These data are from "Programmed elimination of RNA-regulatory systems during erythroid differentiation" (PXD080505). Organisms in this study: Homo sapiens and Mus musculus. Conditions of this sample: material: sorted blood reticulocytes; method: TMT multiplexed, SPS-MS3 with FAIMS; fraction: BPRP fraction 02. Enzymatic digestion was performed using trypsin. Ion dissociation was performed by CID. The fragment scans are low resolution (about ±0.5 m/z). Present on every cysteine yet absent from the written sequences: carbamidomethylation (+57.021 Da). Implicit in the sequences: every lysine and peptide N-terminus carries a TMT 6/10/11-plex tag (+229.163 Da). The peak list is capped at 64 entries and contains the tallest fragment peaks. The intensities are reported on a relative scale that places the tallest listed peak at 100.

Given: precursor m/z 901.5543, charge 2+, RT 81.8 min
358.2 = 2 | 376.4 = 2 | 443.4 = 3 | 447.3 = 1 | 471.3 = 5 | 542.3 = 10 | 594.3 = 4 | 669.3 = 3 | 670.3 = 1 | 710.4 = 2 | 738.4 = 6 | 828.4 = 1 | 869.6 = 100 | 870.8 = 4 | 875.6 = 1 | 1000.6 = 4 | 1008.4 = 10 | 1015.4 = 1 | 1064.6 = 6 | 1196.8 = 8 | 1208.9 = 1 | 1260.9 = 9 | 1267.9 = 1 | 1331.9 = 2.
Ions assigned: y1 at 376.4; y2 at 447.3; y3 at 594.3; y7 at 1064.6; y9 at 1260.9; y10 at 1331.9; b3 at 471.3; b4 at 542.3; b6 at 738.4; b10 at 1208.9; a3 at 443.4; a6 at 710.4
Peptide matches: {"AGLAPVPM[+15.9949]IIFAK": 0.99}
PTMs: oxidation on M8
Formula: C80[13C]8H146N16[15N]2O19S
Theoretical neutral mass: 1801.0941 Da
Precursor mass error: -0.1 ppm
Explained intensity: 27%
Cleavages seen: 6 of 12